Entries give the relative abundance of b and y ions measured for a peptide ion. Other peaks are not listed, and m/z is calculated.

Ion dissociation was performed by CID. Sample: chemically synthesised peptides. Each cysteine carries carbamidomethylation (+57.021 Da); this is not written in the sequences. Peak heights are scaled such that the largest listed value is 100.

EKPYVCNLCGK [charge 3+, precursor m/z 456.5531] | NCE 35
147.113	2	y1
204.134	17	y2
239.128	9	y4++
296.150	11	y5++
309.168	2	b5++
364.165	62	y3
376.165	72	y6++
389.184	4	b6++
425.699	17	y7++
446.205	4	b7++
477.249	40	y4
502.747	9	b8++
555.757	45	y9++
591.292	100	y5
617.329	4	b5
751.323	30	y6

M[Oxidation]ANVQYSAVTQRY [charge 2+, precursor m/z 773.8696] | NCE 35
219.080	1	b2
333.123	5	b3
338.182	14	y2
369.201	2	y6++
412.717	5	y7++
432.191	21	b4
466.241	15	y3
494.248	3	y8++
558.278	10	y9++
560.250	15	b5
567.289	100	y4
607.812	8	y10++
664.833	5	y11++
666.357	31	y5
683.333	39	b12++
700.352	14	y12++
723.313	24	b6
737.394	62	y6
810.345	5	b7
824.426	45	y7
881.382	10	b8
980.451	38	b9
987.489	42	y8
1081.498	12	b10
1115.548	45	y9
1209.557	6	b11
1214.616	12	y10
1328.659	7	y11

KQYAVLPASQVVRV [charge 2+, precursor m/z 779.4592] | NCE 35
257.161	2	b2
274.187	2	y2
373.256	1	y3
420.224	6	b3
472.324	1	y4
491.261	8	b4
590.330	18	b5
600.383	2	y5
642.869	1	b12++
687.415	3	y6
703.414	51	b6
715.412	3	y13++
720.920	11	b13++
758.452	2	y7
855.505	100	y8
871.504	2	b8
958.536	1	b9
968.589	40	y9
1067.657	18	y10
1138.694	15	y11
1185.663	1	b11
1284.731	3	b12
1301.758	8	y12

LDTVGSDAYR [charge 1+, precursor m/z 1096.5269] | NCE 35
409.219	12	y3
668.300	1	y6
767.368	2	y7
868.416	100	y8

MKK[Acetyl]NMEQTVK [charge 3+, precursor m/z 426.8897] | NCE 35
130.575	8	b2++
147.113	18	y1
238.147	3	y4++
246.181	6	y2
260.143	5	b2
272.649	23	b4++
302.669	4	y5++
338.169	11	b5++
347.229	27	y3
368.189	23	y6++
402.691	37	b6++
430.248	2	b3
466.720	5	b7++
475.287	71	y4
510.263	22	y8++
517.244	11	b8++
544.291	13	b4
566.778	9	b9++
574.311	100	y9++
604.330	63	y5
675.332	5	b5
735.371	9	y6
804.374	3	b6
849.413	1	y7
1019.519	1	y8
1033.480	2	b8

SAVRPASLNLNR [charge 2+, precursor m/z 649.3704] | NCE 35
258.145	2	b3
289.162	1	y2
402.246	2	y3
414.246	25	b4
442.751	5	y8++
448.751	2	b9++
505.293	3	b10++
516.289	5	y4
520.802	3	y9++
562.315	2	b11++
570.336	3	y10++
582.336	4	b6
605.854	2	y11++
629.373	5	y5
669.368	4	b7
716.405	7	y6
782.452	8	b8
787.442	4	y7
884.495	100	y8
896.495	16	b9
1009.579	10	b10
1123.622	20	b11

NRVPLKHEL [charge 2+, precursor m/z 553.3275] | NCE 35
261.145	2	y2
271.151	8	b2
370.220	13	b3
398.203	61	y3
423.259	19	b7++
467.272	4	b4
487.780	80	b8++
496.306	4	y8++
526.298	9	y4
580.357	11	b5
708.452	100	b6
736.435	8	y6
835.504	4	y7
845.510	10	b7

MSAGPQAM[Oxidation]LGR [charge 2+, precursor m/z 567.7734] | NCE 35
175.119	7	y1
219.080	7	b2
232.140	9	y2
290.117	5	b3
345.224	12	y3
346.181	17	y6++
347.138	9	b4
394.708	43	y7++
423.219	29	y8++
444.191	11	b5
458.737	100	y9++
492.260	21	y4
502.253	29	y10++
563.297	3	y5
643.287	7	b7
691.356	8	y6
788.408	45	y7
790.322	7	b8
845.430	43	y8
903.406	5	b9
916.467	21	y9
960.428	8	b10
1003.499	8	y10